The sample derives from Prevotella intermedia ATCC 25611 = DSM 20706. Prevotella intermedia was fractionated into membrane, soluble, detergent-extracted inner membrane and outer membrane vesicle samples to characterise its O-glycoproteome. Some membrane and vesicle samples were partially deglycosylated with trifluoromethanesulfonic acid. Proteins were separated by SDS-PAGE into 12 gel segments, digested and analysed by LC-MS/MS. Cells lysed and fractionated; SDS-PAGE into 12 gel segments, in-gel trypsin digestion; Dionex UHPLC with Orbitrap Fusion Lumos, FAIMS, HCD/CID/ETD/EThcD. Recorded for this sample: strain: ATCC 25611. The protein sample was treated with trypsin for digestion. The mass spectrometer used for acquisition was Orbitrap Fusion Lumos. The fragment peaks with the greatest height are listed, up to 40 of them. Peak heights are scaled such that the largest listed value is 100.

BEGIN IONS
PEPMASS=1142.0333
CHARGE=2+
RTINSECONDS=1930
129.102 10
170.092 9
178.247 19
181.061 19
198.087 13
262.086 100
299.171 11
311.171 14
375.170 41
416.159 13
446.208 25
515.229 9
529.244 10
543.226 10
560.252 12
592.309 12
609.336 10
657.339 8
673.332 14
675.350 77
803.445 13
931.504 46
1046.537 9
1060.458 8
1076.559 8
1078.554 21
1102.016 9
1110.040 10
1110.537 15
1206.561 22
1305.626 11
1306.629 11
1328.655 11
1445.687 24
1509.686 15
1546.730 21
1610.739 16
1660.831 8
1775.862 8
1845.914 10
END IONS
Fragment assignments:
* 675.350 = y6
* 803.445 = y7
* 931.504 = y9
* 1046.537 = y10
* 1206.561 = y11
* 1305.626 = y12
* 1509.686 = y14
* 1610.739 = y15
* 262.086 = b2
* 375.170 = b3
* 446.208 = b4
* 560.252 = b5
* 673.332 = b6
* 129.102 = y1-H2O
* 657.339 = y6-H2O
* 1445.687 = y14-CH4SO
* 1546.730 = y15-CH4SO
* 198.087 = b2-CH4SO
* 311.171 = b3-CH4SO
* 543.226 = b5-NH3
* 609.336 = b6-CH4SO
* 1110.040 = parent-CH4SO²⁺
* 299.171 = internal IAN
* 416.159 = internal PSC[Carbamidomethyl]A
* 529.244 = internal PSC[Carbamidomethyl]AL
* 1110.537 = parent-CH4SO²⁺ isotope
* 1306.629 = y12 isotope
Best hit: NM[Oxidation]IANLTGM[Oxidation]VC[Carbamidomethyl]DGAKPSC[Carbamidomethyl]ALK, secure, 99%
Mods: oxidation on M2, oxidation on M9, carbamidomethylation on C11 and carbamidomethylation on C18
Molecular formula: C92H159N27O32S4
Matched intensity: 79%
Cleavages seen: 12 of 20
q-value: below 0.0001
Order not fixed by the main ion series: N1-M2, G8-M9, G13-A14, P16-K21